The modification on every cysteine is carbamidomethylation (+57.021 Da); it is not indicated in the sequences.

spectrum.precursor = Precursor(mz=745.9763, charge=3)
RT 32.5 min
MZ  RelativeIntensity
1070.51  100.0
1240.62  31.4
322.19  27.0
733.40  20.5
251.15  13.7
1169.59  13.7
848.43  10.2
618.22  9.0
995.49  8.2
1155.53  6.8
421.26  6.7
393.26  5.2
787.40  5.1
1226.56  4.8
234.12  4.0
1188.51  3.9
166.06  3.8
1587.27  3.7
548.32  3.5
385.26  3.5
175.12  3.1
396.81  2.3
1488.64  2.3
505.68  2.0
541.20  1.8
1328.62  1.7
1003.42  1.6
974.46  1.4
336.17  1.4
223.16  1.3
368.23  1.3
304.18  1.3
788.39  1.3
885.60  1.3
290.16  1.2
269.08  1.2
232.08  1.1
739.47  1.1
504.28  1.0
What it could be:
1) ACGGEHHCTACFDGQYPIR, 99%
Modified residues: only the fixed ones
Molecular formula: C92H134N30O30S3
Calculated monoisotopic mass: 2234.9044 Da
Precursor mass error: +1.2 ppm
Share of listed intensity explained: 21%
Bond coverage: 9 of 18
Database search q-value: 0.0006
Source protein: Amidophosphoribosyltransferase (purF, A0A0B7GYQ4)
Position in protein: 409-427
Precursor neutral mass: 2234.907 Da
Fragment assignments:
175.12 → y(1)
232.08 → b(2)
368.23 → y(3)-NH3
385.26 → y(3)
505.68 → b(9)²⁺
541.20 → b(10)²⁺
548.32 → y(4)
733.40 → y(6)
848.43 → y(7)
995.49 → y(8)
1155.53 → y(9)
1226.56 → y(10)
Likely co-fragmented peptide: IHAVPGEGPEELSR (2+), giving b(2) 251.15, b(3) 322.19, b(4) 421.26, y(4) 504.28, y(7) 787.40, y(10) 1070.51, y(11) 1169.59, y(12) 1240.62

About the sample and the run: Experimental condition: organism: Treponema phagedenis; material: cell pellet. The enzyme used for digestion was trypsin. Mass spectrometer used: Q Exactive.